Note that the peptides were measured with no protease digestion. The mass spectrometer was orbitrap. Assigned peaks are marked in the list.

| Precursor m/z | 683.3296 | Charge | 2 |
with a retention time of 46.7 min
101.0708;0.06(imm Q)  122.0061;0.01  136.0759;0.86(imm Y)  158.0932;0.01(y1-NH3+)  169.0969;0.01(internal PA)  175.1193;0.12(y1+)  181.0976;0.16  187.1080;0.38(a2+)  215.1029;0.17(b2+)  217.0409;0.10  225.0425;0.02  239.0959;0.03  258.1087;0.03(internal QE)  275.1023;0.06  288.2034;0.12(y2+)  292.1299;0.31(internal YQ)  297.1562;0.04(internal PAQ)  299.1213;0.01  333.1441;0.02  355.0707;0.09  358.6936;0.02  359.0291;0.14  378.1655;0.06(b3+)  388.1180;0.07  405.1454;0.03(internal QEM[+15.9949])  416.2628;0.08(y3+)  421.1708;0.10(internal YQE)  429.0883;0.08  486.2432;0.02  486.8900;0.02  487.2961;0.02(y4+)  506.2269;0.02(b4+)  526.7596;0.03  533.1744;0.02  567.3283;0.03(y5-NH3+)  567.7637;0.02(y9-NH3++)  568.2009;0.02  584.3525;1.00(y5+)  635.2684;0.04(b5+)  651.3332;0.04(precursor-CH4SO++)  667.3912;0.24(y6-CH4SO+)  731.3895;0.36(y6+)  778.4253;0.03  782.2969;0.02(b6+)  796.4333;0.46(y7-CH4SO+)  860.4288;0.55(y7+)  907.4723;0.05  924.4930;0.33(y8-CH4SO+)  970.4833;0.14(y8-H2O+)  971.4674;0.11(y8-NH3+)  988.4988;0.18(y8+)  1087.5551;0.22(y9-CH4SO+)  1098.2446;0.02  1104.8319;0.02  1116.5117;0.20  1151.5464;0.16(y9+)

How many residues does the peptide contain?
11 residues long.

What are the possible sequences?
DVYQEM[+15.9949]PAQLR - 0.99

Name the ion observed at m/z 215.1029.
At m/z 215.1029 the ion is b2+, which denotes the first 2 residues (DV), charge 1+.

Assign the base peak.
m/z 584.3525, ion y5+, the last 5 residues (PAQLR), charge 1+.